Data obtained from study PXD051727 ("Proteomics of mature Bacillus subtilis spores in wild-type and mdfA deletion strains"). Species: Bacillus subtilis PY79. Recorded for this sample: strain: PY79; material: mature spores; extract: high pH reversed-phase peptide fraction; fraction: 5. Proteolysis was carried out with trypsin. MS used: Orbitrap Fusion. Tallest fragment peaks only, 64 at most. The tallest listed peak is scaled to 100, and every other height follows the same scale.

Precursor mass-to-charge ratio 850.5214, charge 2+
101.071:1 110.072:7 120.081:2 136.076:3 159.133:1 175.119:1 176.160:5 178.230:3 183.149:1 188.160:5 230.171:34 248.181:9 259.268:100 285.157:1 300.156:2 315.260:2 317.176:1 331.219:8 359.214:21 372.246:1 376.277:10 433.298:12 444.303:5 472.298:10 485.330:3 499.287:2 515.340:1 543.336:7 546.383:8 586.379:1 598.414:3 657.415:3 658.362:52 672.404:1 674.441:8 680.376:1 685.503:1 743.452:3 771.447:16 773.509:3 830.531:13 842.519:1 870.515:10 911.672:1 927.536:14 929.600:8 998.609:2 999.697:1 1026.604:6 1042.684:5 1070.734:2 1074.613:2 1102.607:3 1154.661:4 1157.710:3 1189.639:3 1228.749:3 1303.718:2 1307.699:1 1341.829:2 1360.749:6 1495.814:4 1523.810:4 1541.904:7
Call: [TMT6plex]-EIADIVGVQLGK[TMT6plex], almost certain
Calculated monoisotopic mass: 1699.0286 Da; Precursor error: -0.2 ppm
Matched peaks: 376.277 = y1; 433.298 = y2; 546.383 = y3; 674.441 = y4; 773.509 = y5; 830.531 = y6; 929.600 = y7; 1042.684 = y8; 1157.710 = y9; 1228.749 = y10; 1341.829 = y11; 359.214 = b1; 472.298 = b2; 543.336 = b3; 658.362 = b4; 771.447 = b5; 870.515 = b6; 927.536 = b7; 1026.604 = b8; 1154.661 = b9; 657.415 = y4-NH3; 331.219 = a1; 444.303 = a2; 515.340 = a3; 743.452 = a5; 842.519 = a6; 998.609 = a8; 285.157 = internal GVQ; 300.156 = internal IAD; 101.071 = imm(Q); 230.171 = cleaved tag